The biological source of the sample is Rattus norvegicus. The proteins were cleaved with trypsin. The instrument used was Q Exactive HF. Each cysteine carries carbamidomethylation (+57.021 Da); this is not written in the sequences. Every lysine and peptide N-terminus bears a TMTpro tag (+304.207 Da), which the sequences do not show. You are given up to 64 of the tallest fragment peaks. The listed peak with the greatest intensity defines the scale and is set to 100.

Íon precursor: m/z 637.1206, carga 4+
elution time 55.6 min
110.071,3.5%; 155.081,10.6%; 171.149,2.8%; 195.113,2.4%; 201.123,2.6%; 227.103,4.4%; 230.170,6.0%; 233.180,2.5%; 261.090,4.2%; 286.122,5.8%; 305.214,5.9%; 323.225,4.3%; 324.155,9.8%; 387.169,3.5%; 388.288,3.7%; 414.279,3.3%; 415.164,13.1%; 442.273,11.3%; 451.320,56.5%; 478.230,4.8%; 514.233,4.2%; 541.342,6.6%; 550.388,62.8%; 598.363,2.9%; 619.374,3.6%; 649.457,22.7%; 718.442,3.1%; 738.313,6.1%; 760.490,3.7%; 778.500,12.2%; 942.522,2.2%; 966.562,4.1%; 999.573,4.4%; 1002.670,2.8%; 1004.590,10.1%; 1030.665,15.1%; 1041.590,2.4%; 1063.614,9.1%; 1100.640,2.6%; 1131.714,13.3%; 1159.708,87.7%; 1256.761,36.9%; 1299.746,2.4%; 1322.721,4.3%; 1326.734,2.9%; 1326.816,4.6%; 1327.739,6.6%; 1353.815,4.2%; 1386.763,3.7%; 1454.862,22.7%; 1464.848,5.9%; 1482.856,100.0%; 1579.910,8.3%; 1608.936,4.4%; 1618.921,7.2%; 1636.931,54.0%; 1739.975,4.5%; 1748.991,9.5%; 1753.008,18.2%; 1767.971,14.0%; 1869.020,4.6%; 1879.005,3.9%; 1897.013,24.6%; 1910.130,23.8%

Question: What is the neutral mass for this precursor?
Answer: In daltons, 2544.453, from (m/z − 1.00728) × 4.

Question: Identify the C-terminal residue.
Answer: That is lysine (K).

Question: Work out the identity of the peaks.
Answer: y1 at 451.320; y2 at 550.388; y3 at 649.457; y4 at 778.500; y6 at 966.562; y7 at 1063.614; y10 at 1386.763; b1 at 442.273; b2 at 541.342; b3 at 598.363; b4 at 1030.665; b5 at 1159.708; b6 at 1256.761; b7 at 1353.815; b8 at 1482.856; b9 at 1579.910; b10 at 1636.931; b11 at 1767.971; b12 at 1897.013; y4-H2O at 760.490; b8-H2O at 1464.848; b10-H2O at 1618.921; b12-H2O at 1879.005; a1 at 414.279; a4 at 1002.670; a5 at 1131.714; a8 at 1454.862; a10 at 1608.936; a11 at 1739.975; a12 at 1869.020; int. PG at 155.081; int. PP at 195.113; int. EP at 227.103; int. ME at 261.090; int. PGM at 286.122; int. EPP at 324.155; int. EPGM at 415.164; int. PPEPG at 478.230; int. PGMEV at 514.233; int. GKE at 619.374; int. VGKE at 718.442; immonium H at 110.071; tag ion at 305.214

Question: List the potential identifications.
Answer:
  HVGKEPPEPGMEVVK	0.99

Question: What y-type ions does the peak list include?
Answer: y1, y2, y3, y4, y6, y7 and y10.

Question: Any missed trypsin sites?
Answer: n = 1; after K4.

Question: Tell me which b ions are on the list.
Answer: b1, b2, b3, b4, b5, b6, b7, b8, b9, b10, b11 and b12.

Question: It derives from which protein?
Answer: Phosphoribosylformylglycinamidine synthase (Pfas, D4AB17), residues 437 to 451.